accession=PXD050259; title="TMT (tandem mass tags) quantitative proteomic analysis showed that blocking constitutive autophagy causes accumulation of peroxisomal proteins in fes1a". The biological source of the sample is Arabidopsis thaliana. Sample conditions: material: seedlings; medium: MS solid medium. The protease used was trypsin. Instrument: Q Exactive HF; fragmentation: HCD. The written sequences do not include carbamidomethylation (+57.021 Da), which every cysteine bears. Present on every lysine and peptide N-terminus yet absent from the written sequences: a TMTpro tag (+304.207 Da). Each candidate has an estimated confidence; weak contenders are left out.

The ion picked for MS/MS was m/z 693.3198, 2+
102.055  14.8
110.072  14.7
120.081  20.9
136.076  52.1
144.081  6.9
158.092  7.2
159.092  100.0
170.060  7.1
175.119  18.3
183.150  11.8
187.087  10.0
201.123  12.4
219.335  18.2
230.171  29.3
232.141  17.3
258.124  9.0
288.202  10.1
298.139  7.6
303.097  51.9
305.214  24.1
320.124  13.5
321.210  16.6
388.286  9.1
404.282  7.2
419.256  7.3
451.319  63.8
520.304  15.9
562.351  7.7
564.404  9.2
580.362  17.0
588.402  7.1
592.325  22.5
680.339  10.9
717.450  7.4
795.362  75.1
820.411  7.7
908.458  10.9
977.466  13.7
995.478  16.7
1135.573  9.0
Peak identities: 320.124 is y2 | 419.256 is b2 | 520.304 is b3 | 680.339 is b4 | 795.362 is b5 | 995.478 is b7 | 977.466 is b7-H2O | 159.092 is imm W | 305.214 is whole tag
Putative peptide: GGTCDISAWD
How sure: 0.99
PTMs: only the fixed ones
Molecular formula: C52[13C]7H89N13[15N]2O21S
Mass error: -0.2 ppm
Bond coverage: 6 of 9
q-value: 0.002
Specificity: one end was not made by the enzyme
Residues whose order the peaks leave open: G1-G2, I6-S7, W9-D10